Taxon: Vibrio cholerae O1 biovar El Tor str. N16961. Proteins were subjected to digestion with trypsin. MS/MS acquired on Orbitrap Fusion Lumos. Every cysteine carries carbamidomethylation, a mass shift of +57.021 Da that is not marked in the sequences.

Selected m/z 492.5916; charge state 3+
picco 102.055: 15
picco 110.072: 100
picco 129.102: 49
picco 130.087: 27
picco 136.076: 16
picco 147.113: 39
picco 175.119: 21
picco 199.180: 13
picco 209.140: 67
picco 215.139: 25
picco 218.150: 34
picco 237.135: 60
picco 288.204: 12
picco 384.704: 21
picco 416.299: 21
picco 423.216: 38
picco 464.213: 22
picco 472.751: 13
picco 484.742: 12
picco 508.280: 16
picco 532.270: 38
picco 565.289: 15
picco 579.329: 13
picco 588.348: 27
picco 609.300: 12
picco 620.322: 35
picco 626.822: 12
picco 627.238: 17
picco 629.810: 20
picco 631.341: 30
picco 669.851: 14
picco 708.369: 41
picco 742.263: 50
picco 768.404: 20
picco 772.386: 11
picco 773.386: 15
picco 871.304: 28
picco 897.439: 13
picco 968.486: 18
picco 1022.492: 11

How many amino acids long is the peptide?
14 residues long.

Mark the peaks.
* 102.06 = immonium E
* 110.07 = immonium H
* 129.10 = y1-H2O
* 130.09 = y1-NH3
* 147.11 = y1
* 209.14 = a2
* 218.15 = y2
* 237.14 = b2
* 384.70 = y7²⁺
* 423.22 = b8²⁺
* 472.75 = b9²⁺
* 484.74 = y9²⁺
* 508.28 = b5
* 532.27 = y5
* 565.29 = b11²⁺
* 579.33 = b6
* 620.32 = y12²⁺
* 629.81 = b12²⁺
* 631.34 = y6
* 669.85 = y13²⁺
* 708.37 = b7
* 768.40 = y7
* 897.44 = y8
* 968.49 = y9

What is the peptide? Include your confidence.
#1 HVASIAEHVANEAK	0.99

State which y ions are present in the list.
y1, y2, y5, y6, y7, y8, y9, y12 and y13.

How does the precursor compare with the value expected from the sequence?
Against the calculated m/z of 492.5916, the error is +0.1 ppm.

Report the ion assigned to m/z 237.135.
The peak at m/z 237.135 comes from b2, that is, the first 2 residues (HV), charge 1+.

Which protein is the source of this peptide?
Ribosomal silencing factor RsfS (rsfS, Q9KTF0), residues 47 to 60.